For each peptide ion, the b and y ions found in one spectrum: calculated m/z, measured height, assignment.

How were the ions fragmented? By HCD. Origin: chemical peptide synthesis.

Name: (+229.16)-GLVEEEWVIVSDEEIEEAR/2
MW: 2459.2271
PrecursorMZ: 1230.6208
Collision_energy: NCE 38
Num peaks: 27
175.119 40 y1
246.156 54 y2
287.192 56 b1
375.199 25 y3
400.276 89 b2
499.344 52 b3
504.241 10 y4
617.325 26 y5
628.387 53 b4
746.368 19 y6
757.429 54 b5
875.411 69 y7
886.472 100 b6
990.437 9 y8
1072.551 53 b7
1077.469 21 y9
1171.620 42 b8
1176.538 21 y10
1284.704 16 b9
1289.622 26 y11
1383.772 5 b10
1388.690 17 y12
1574.770 16 y13
1585.831 2 b12
1703.812 8 y14
1832.855 6 y15
1961.897 5 y16

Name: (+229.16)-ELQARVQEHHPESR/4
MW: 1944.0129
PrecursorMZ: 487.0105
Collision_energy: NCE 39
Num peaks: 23
175.119 12 y1
244.627 22 y4^2
262.151 36 y2
313.156 14 y5^2
359.213 8 b1
381.686 2 y6^2
391.194 12 y3
414.250 4 b5^2
440.912 2 b9^3
463.785 1 b6^2
472.297 5 b2
486.599 3 b10^3
488.246 100 y4
527.814 8 b7^2
592.335 54 b8^2
600.355 3 b3
625.305 6 y5
660.865 61 b9^2
671.393 1 b4
729.394 2 b10^2
793.911 2 y13^2
1183.663 4 b8
1320.722 1 b9

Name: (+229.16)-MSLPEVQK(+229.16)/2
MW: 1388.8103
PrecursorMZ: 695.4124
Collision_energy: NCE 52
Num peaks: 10
361.211 100 b1
376.276 35 y1
448.243 77 b2
504.334 11 y2
515.311 3 y7^2
561.327 10 b3
603.403 5 y3
732.445 1 y4
787.422 2 b5
829.498 2 y5

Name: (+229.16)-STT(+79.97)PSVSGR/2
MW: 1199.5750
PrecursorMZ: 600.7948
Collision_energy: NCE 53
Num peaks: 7
175.119 100 y1
232.140 18 y2
317.202 56 b1
319.172 21 y3
418.250 41 b2
505.273 10 y5
602.326 49 y6